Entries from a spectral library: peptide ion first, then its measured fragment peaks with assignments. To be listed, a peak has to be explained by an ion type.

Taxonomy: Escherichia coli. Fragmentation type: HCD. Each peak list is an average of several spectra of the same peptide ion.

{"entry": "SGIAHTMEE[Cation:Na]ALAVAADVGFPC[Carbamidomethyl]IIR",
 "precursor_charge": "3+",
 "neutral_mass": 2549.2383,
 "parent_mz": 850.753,
 "peak_list": [[1332.638, 12, "b_13"], [1317.708, 13, "y_12"], [1233.561, 35, "b_12"], [1219.633, 44, "y_11 M+1"], [1218.632, 43, "y_11"], [1205.563, 30, "a_12"], [1162.518, 18, "b_11"], [1147.580, 51, "y_10"], [1147.071, 18, "y_21++"], [1134.527, 15, "a_11"], [1111.547, 30, "y_20++"], [1076.554, 39, "y_9"], [1049.431, 40, "b_10"], [1043.010, 70, "y_19++"], [1034.507, 11, "y_19-NH3++"], [992.486, 40, "y_18++"], [978.398, 17, "b_9"], [961.531, 80, "y_8"], [926.967, 15, "y_17++"], [862.459, 95, "y_7"], [805.435, 23, "y_6"], [658.372, 65, "y_5"], [641.349, 24, "y_5-NH3"], [617.282, 28, "b_12++"], [581.764, 23, "b_11++"], [567.289, 14, "b_6"], [525.220, 60, "b_10++"], [489.702, 30, "b_9++"], [484.259, 12, "int(PC[Carbamidomethyl]II)"], [466.241, 20, "b_5"], [438.245, 27, "a_5"], [371.173, 23, "int(PC[Carbamidomethyl]I)"], [329.689, 15, "y_5++"], [288.203, 13, "y_2"], [258.145, 45, "b_3"], [258.110, 12, "int(AAD)"], [258.090, 17, "int(PC[Carbamidomethyl])"], [239.114, 16, "int(HT)"], [209.104, 30, "int(AH)"], [181.109, 16, "int(AH-CO)"], [175.119, 100, "y_1"], [120.081, 39, "imm. F"], [110.071, 96, "imm. H"], [102.055, 12, "imm. E"]]}
P(correct): 0.99